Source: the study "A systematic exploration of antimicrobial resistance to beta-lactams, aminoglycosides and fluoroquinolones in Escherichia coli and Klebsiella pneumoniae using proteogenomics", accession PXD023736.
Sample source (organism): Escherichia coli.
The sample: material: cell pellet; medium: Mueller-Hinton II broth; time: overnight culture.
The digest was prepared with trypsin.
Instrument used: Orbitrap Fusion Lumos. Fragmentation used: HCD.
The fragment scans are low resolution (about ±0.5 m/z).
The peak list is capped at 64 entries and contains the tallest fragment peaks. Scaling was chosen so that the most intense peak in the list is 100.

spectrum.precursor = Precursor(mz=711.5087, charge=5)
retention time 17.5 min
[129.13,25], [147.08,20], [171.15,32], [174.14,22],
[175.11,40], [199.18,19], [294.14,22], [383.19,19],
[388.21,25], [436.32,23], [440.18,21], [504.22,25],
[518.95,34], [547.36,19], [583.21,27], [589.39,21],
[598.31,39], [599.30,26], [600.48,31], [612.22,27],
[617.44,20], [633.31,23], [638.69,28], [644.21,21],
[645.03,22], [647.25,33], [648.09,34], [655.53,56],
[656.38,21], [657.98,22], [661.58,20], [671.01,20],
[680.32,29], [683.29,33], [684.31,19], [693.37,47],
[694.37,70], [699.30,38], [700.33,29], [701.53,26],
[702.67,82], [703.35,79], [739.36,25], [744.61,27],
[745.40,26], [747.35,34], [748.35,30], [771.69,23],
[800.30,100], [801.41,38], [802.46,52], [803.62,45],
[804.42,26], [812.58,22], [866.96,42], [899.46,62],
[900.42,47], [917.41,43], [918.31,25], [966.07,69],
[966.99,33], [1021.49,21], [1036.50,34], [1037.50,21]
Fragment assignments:
* 175.11 = y_1
* 383.19 = y_3
* 598.31 = y_5
* 699.30 = y_6
* 800.30 = y_7
* 899.46 = y_8
* 1036.50 = y_9
* 518.95 = y_9++
* 600.48 = y_10++
* 657.98 = y_11++
* 802.46 = y_14++
* 866.96 = y_15++
* 917.41 = y_16++
* 612.22 = y_16+++
* 966.07 = y_17++
* 504.22 = b_4
* 633.31 = b_5
* 747.35 = b_6
* 547.36 = b_8++
* 655.53 = b_10++
* 812.58 = b_13++
* 1021.49 = y_18-H2O++
* 129.13 = a_1
* 801.41 = y_7 M+1
* 1037.50 = y_9 M+1
Candidates, best first:
* RM[+15.9949]AEENKW[+31.9898]TDNAEPTEDSSDYHVTTSQHAR - 85%
Mods: oxidation on M2 and dioxidation on W8; Mass error: -0.4 ppm; Bond coverage: 18 of 29; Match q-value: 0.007; Precursor neutral mass: 3552.507 Da; Order not shown by the fragments: R1-E4, K7-W8, T9-D10, N11-E13, D17-S19, S26-Q27, H28-A29